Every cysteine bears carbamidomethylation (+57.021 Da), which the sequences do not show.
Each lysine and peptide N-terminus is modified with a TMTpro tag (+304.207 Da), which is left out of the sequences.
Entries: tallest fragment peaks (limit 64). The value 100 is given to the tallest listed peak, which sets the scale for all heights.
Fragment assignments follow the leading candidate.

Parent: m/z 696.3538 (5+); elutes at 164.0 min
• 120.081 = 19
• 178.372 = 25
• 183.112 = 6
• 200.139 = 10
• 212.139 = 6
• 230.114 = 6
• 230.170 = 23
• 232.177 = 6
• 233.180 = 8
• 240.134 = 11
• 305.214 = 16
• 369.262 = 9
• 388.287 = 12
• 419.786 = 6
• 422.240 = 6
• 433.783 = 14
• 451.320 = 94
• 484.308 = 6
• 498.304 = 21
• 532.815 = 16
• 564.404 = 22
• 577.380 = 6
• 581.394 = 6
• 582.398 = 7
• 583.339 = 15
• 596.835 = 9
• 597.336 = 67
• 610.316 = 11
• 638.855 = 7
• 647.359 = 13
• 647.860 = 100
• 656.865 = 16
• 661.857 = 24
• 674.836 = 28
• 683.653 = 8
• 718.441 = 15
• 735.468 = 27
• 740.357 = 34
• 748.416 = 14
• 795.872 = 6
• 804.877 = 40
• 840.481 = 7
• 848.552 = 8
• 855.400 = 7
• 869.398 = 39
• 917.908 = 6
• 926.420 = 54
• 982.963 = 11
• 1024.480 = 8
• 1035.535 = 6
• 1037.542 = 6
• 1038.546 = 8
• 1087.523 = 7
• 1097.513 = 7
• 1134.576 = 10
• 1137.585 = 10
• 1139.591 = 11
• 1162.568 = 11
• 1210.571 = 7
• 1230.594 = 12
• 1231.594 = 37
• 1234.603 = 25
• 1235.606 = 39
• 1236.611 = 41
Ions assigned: y1 at 451.320; y2 at 564.404; y4 at 735.468; y5 at 848.552; b4 at 748.416; b8++ at 610.316; b9++ at 674.836; b10++ at 740.357; b11++ at 804.877; b12++ at 869.398; b13++ at 926.420; b14++ at 982.963; b16++ at 1097.513; y4-NH3 at 718.441; b11-H2O++ at 795.872; b13-NH3++ at 917.908; b15-H2O++ at 1024.480; intact tag at 305.214
Matches:
1. ITNDAREDEMEENLTQVGS[Phospho]ILGNLK	75%
2. ITNDAREDEMEENLT[Phospho]QVGSILGNLK	20%
The peaks do not settle the modification site.
From protein: Synaptosomal-associated protein 23 (Snap23, O09044); Organism: Mus musculus; Observed mass: 3476.733 Da

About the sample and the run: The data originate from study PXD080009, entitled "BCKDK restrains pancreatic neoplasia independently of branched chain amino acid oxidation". The sample was obtained from Mus musculus. Sample details: material: pancreas tissue; extract: phosphopeptide enrichment (Fe-NTA). Proteolytic enzyme: trypsin. The mass spectrometer used was Orbitrap Fusion Lumos, with HCD as the fragmentation method.